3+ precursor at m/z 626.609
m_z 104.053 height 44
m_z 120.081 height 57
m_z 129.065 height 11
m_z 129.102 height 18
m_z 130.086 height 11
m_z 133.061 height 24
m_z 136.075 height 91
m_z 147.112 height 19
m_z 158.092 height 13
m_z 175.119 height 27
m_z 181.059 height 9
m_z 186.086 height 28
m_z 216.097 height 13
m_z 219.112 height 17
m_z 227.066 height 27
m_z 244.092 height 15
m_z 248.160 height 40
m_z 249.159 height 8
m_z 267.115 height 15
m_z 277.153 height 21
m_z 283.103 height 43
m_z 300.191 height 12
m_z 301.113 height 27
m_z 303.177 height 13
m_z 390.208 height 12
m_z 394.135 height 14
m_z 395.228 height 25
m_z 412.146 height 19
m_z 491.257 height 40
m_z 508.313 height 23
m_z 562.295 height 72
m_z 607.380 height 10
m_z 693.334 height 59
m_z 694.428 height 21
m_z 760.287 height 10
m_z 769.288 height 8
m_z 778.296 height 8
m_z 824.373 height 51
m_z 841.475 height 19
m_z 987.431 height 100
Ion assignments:
175.119	y1 +R
303.177	y3 +GA
390.208	y4 +S
491.257	y5 +T
562.295	y6 +A
693.334	y7 +M
824.373	y8 +M
987.431	y9 +Y
244.092	b2 +DQ
778.296	b7
158.092	y1-NH3
227.066	b2-NH3
760.287	b7-H2O
216.097	a2
129.065	internal GA
249.159	internal IY-CO
277.153	internal IY
301.113	internal QDG
104.053	immonium M
120.081	immonium F
136.075	immonium Y
Match: DQDGFNTIYMMATSGAR, probability 0.99
Modified residues: none
Elemental formula: C78H120N22O28S2
Intensity explained: 66%
Backbone bonds with an ion: 10 of 16
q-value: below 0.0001
Protein: DNA-directed RNA polymerase subunit beta' (rpoC, A0AA87NRH8)
Residues: 679-695
Precursor neutral mass: 1876.805 Da

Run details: Conditions of this sample: material: cell pellet. For digestion, trypsin was used. Mass spectrometer used: Q Exactive.